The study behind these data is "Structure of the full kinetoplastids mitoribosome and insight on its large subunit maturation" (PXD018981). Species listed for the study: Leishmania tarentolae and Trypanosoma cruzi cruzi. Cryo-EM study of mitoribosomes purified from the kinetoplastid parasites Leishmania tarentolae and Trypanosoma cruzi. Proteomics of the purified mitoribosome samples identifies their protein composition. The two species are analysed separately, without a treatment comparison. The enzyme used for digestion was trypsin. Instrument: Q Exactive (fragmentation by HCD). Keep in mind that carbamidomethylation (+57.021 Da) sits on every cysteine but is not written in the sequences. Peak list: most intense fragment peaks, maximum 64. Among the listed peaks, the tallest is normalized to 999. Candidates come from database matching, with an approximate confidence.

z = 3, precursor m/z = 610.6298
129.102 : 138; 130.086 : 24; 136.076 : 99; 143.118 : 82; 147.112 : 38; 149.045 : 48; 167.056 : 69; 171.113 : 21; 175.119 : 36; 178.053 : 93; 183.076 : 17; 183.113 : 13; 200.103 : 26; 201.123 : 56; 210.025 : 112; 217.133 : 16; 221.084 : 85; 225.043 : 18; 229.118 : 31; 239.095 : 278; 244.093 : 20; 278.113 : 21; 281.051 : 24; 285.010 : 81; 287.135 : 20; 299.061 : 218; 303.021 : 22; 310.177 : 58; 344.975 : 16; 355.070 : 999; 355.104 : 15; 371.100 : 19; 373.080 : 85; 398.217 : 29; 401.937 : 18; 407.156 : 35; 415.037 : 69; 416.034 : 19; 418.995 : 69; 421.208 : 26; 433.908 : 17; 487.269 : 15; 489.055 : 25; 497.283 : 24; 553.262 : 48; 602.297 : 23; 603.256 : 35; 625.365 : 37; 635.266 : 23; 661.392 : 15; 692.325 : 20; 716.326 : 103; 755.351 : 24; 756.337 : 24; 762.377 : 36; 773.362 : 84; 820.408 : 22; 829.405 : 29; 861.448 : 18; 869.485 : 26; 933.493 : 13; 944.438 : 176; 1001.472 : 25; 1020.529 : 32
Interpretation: GLKGMDNGIDLYNEYK (secure)
Elemental formula: C80H124N20O27S
Calculated monoisotopic mass: 1828.8665 Da
Precursor error: +0.6 ppm
Intensity explained: 24%
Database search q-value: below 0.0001
Protein match: Uncharacterized protein (LtaPh_3618400, A0A640KW77)
Protein positions: 79-94
Neutral mass: 1828.868 Da
Interpreted peaks:
| m/z | ion |
|---|---|
| 147.112 | y1 +K |
| 310.177 | y2 +Y |
| 553.262 | y4 +NE |
| 829.405 | y6 +LY |
| 944.438 | y7 +D |
| 171.113 | b2 +GL |
| 487.269 | b5 +KGM |
| 602.297 | b6 +D |
| 773.362 | b8 +NG |
| 1001.472 | b10 +ID |
| 129.102 | y1-H2O |
| 130.086 | y1-NH3 |
| 421.208 | y3-H2O |
| 755.351 | b8-H2O |
| 756.337 | b8-NH3 |
| 143.118 | a2 |
| 407.156 | int YNE |
| 136.076 | imm(Y) |